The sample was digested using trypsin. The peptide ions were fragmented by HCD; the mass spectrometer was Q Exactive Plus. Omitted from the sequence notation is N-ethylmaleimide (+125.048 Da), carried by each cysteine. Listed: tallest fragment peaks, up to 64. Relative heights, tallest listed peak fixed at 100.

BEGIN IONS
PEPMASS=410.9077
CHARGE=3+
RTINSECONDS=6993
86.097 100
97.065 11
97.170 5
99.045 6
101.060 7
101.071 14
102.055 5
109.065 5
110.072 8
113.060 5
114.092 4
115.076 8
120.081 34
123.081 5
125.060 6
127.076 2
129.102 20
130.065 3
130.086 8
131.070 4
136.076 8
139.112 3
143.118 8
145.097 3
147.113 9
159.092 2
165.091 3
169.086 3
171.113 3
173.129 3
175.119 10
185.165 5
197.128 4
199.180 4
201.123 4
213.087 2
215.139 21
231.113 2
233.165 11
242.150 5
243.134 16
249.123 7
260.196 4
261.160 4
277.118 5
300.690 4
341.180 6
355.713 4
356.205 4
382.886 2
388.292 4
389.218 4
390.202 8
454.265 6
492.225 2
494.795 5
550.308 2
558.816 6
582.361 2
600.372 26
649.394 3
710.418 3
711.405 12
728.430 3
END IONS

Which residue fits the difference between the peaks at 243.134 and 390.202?
Spacing 147.068 -> phenylalanine (F), residue mass 147.068.

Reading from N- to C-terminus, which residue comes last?
Lysine, K.

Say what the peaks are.
y1 147.113, y2 260.196, y3 388.292, y5 600.372, y5^2 300.690, y6 728.430, y8^2 494.795, b2 243.134, b3 390.202, y1-18 129.102, y1-17 130.086, y5-18 582.361, y6-18 710.418, y6-17 711.405, y6-18^2 355.713, y6-17^2 356.205, y9-18^2 550.308, a2 215.139, int(PD) 213.087, int(FL-28) 233.165, int(LQ) 242.150, int(EF-28) 249.123, int(FL) 261.160, int(EF) 277.118, int(PDK) 341.180, int(FLQ) 389.218, int(PDKI) 454.265, imm L/I 86.097, imm Q 101.071, imm E 102.055, imm F 120.081

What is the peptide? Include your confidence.
1. LEFLQPDKIK: very strong

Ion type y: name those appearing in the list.
y1, y2, y3, y5, y6 and y8.

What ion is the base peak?
What appears at m/z 86.097 is imm L/I, namely the immonium ion of leucine or isoleucine.

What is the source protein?
Probable DNA mismatch repair protein Msh6 (Msh6, Q9VUM0), residues 225 to 234.

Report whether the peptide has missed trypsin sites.
Yes: after K8 (1 in all).